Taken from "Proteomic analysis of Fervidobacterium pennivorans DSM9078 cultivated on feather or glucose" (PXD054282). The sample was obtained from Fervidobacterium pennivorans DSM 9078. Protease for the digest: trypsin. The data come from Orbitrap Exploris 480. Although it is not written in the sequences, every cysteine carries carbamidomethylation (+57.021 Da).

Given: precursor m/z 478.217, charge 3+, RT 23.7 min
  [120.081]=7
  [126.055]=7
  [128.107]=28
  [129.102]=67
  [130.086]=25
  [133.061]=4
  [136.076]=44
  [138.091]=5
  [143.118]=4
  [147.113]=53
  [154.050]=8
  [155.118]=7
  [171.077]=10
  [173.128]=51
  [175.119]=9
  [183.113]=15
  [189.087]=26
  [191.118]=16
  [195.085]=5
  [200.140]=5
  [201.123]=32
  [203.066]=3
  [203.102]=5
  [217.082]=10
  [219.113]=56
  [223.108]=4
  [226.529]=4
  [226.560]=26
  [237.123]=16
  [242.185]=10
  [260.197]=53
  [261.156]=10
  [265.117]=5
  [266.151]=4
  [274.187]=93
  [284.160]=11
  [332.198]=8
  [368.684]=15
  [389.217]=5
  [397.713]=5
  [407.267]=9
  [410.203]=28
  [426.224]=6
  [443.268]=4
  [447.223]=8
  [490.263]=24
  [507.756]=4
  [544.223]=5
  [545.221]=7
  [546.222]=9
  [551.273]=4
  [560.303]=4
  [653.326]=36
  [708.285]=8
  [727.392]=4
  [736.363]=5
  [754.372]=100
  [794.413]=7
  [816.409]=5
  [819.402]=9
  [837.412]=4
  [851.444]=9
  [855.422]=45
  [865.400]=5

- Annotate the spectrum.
  129.102 -> y1-H2O, 130.086 -> y1-NH3, 136.076 -> imm Y, 147.113 -> y1, 189.087 -> a2, 217.082 -> b2, 261.156 -> y2, 397.713 -> y7++, 426.224 -> y8++, 447.223 -> y4, 507.756 -> y9++, 551.273 -> y10++, 560.303 -> y5, 794.413 -> y7, 851.444 -> y8

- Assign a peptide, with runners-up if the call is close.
  SEDSYGPHIGENK, very high

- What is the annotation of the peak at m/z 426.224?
  m/z 426.224 corresponds to y8++, i.e. the last 8 residues (GPHIGENK), charge 2+.

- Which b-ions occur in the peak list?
  b2.

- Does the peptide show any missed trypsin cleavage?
  No.

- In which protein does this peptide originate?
  PAS domain S-box (Ferpe_1899, H9UEK5), residues 315 to 327.